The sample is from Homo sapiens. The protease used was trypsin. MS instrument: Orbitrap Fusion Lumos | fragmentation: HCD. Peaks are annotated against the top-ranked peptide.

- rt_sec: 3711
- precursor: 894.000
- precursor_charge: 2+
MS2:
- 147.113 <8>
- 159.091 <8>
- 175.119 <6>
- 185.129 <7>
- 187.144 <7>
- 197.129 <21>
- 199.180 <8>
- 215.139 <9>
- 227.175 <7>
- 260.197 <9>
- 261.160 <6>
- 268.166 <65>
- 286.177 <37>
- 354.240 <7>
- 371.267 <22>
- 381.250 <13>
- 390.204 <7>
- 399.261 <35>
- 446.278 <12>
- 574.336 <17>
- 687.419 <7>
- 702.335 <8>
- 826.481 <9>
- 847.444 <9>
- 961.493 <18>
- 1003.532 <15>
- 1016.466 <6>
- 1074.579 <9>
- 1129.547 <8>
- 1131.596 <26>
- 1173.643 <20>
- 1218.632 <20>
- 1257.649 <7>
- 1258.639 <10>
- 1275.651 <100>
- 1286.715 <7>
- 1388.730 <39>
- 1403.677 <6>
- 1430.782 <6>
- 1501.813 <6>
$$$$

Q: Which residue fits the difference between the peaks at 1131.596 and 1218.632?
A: A gap of 87.036 fits serine (S), residue mass 87.032.

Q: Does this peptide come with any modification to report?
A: Yes, the peptide has carbamidomethylation on C11.

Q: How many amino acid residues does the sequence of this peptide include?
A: 17 residues long.

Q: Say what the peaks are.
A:
147.113	y1 +K
260.197	y2 +I
446.278	y3 +W
574.336	y5 +GA
687.419	y6 +L
847.444	y7 +C(+57.02)
961.493	y8 +N
1074.579	y9 +L
1131.596	y10 +G
1218.632	y11 +S
1275.651	y12 +G
1388.730	y13 +L
1501.813	y14 +L
215.139	b2 +LT
286.177	b3 +A
399.261	b4 +L
1257.649	y12-H2O
197.129	b2-H2O
268.166	b3-H2O
381.250	b4-H2O
187.144	a2
371.267	a4
185.129	int(AL)
199.180	int(LL-CO)
227.175	int(LL)
159.091	immonium W

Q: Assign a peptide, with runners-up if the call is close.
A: LTALLGSGLNC(+57.02)LGAWIK
Confidence: firm, 99%

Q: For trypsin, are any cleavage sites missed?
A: No missed sites.

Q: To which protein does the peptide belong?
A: Choline/ethanolamine transporter FLVCR1 (FLVCR1, Q9Y5Y0), residues 175 to 191.